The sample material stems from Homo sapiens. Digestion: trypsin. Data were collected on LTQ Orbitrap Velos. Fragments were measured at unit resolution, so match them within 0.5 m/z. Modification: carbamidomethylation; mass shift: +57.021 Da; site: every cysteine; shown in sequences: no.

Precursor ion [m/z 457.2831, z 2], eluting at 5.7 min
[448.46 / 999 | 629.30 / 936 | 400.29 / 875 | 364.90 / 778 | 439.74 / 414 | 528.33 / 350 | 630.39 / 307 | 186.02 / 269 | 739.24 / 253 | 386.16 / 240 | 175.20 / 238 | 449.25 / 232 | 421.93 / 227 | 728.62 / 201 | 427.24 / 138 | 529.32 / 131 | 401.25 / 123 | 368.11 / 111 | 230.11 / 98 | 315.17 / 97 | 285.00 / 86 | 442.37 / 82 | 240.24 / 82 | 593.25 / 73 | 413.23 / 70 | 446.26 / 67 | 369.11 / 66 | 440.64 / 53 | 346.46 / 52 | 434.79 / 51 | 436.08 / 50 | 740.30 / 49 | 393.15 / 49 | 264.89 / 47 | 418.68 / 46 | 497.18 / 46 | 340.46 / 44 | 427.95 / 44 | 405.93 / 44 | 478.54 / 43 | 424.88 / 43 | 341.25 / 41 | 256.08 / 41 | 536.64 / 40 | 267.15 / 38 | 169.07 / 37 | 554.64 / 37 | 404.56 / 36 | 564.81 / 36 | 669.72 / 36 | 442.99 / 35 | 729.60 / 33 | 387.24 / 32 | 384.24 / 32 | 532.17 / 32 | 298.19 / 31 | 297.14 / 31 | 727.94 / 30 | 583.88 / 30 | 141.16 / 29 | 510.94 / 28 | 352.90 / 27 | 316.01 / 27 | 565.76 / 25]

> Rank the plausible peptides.
1) ANVTKPKR: very high, 98%

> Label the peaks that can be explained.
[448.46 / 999 precursor-H2O(2+) | 629.30 / 936 y(5) | 400.29 / 875 y(3) | 364.90 / 778 y(6)(2+) | 439.74 / 414 ? | 528.33 / 350 y(4) | 630.39 / 307 y(5) 13C | 186.02 / 269 b(2) | 739.24 / 253 b(7) | 386.16 / 240 b(4) | 175.20 / 238 y(1) | 449.25 / 232 ? | 421.93 / 227 y(7)(2+) | 728.62 / 201 y(6) | 427.24 / 138 ? | 529.32 / 131 y(4) 13C | 401.25 / 123 y(3) 13C | 368.11 / 111 b(4)-H2O | 230.11 / 98 ? | 315.17 / 97 y(5)(2+) | 285.00 / 86 b(3) | 442.37 / 82 ? | 240.24 / 82 ? | 593.25 / 73 b(6)-H2O | 413.23 / 70 ? | 446.26 / 67 ? | 369.11 / 66 ? | 440.64 / 53 ? | 346.46 / 52 ? | 434.79 / 51 ? | 436.08 / 50 ? | 740.30 / 49 b(7) 13C | 393.15 / 49 ? | 264.89 / 47 ? | 418.68 / 46 ? | 497.18 / 46 b(5)-NH3 | 340.46 / 44 ? | 427.95 / 44 ? | 405.93 / 44 ? | 478.54 / 43 ? | 424.88 / 43 ? | 341.25 / 41 ? | 256.08 / 41 ? | 536.64 / 40 ? | 267.15 / 38 b(3)-H2O | 169.07 / 37 b(2)-NH3 | 554.64 / 37 ? | 404.56 / 36 ? | 564.81 / 36 ? | 669.72 / 36 ? | 442.99 / 35 ? | 729.60 / 33 y(6) 13C | 387.24 / 32 b(4) 13C | 384.24 / 32 ? | 532.17 / 32 ? | 298.19 / 31 ? | 297.14 / 31 ? | 727.94 / 30 ? | 583.88 / 30 ? | 141.16 / 29 ? | 510.94 / 28 ? | 352.90 / 27 ? | 316.01 / 27 ? | 565.76 / 25 ?]

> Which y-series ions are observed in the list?
y1, y3, y4, y5, y6 and y7.

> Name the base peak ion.
Peak at m/z 448.46, assigned precursor-H2O(2+): the whole peptide after loss of water.

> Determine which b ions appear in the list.
b2, b3, b4 and b7.

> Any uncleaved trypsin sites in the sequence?
Yes; the enzyme missed 1, after K7.